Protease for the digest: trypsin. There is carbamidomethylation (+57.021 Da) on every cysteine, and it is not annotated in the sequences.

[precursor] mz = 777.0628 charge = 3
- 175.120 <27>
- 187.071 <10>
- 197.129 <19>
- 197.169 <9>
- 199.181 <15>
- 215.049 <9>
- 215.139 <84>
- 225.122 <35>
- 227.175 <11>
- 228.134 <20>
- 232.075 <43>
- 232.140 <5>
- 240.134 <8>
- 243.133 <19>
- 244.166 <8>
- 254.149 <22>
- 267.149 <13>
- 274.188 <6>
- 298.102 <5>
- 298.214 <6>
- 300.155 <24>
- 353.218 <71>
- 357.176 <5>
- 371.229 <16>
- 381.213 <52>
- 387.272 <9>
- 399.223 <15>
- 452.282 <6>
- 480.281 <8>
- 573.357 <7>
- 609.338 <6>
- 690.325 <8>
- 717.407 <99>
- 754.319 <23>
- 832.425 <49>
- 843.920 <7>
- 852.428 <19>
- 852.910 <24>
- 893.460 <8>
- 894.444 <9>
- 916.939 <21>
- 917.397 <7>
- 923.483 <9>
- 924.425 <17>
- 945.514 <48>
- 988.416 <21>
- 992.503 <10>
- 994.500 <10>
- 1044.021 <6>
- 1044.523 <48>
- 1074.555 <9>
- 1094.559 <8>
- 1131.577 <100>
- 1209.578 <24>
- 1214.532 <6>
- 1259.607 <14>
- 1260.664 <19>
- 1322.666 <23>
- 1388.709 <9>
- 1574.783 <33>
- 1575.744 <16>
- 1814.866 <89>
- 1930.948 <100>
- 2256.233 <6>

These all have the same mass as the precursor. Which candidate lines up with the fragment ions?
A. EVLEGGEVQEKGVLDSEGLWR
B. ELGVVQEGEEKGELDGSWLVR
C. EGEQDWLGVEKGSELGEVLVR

B
Matched b and y fragment ions: 5 for A, 17 for B and 4 for C.

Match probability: 0.99
Assigned peaks: 175.120 y(1), 274.188 y(2), 387.272 y(3), 573.357 y(4), 717.407 y(6), 832.425 y(7), 945.514 y(8), 1074.555 y(9), 1131.577 y(10), 1388.709 y(12), 1574.783 y(14), 852.428 y(15) 2+, 1930.948 y(17), 1044.021 y(19) 2+, 243.133 b(2), 300.155 b(3), 399.223 b(4), 1814.866 y(16)-NH3, 225.122 b(2)-H2O, 381.213 b(4)-H2O, 480.281 b(5)-H2O, 924.425 b(9)-NH3, 215.139 a(2), 371.229 a(4), 187.071 internal EG, 228.134 internal VQ, 357.176 internal VQE